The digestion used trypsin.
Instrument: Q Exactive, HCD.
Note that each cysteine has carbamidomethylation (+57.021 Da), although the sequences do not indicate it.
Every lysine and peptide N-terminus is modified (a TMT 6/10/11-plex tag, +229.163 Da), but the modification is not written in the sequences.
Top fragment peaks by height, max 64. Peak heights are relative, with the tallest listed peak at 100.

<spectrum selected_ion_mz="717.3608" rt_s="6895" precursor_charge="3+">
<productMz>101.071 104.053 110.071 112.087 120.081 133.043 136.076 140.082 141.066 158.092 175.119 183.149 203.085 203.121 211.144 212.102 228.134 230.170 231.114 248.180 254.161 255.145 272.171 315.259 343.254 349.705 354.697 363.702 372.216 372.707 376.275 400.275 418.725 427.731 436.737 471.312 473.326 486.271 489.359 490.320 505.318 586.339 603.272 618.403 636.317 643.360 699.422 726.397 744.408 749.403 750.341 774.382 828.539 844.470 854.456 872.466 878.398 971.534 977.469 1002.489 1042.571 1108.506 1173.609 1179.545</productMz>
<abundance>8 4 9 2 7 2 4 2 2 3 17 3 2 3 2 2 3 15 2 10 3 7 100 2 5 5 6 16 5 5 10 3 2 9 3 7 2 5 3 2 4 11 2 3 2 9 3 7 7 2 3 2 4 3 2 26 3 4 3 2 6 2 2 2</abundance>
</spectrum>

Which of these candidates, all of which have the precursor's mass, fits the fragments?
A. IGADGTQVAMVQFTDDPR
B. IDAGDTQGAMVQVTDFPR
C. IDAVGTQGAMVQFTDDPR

A fits best. Number of matched b and y ions: 18 for A, 4 for B and 12 for C.

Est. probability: 0.99
Peak annotations:
imm Q 101.07
imm M 104.05
imm R-NH3 112.09
imm F 120.08
y1-NH3+ 158.09
y1+ 175.12
internal-AM 203.09
internal-MV-CO 203.12
internal-QV 228.13
whole tag 230.17
internal-MV 231.11
y2-H2O+ 254.16
y2-NH3+ 255.15
y2+ 272.17
a1+ 315.26
b1+ 343.25
b2+ 400.28
b3+ 471.31
b4+ 586.34
y5+ 603.27
b5+ 643.36
b6-H2O+ 726.40
b6+ 744.41
y6+ 750.34
a7+ 844.47
b7-H2O+ 854.46
b7+ 872.47
y7+ 878.40
b8+ 971.53
y8+ 977.47
b9+ 1042.57
y9+ 1108.51
b10+ 1173.61
y10+ 1179.55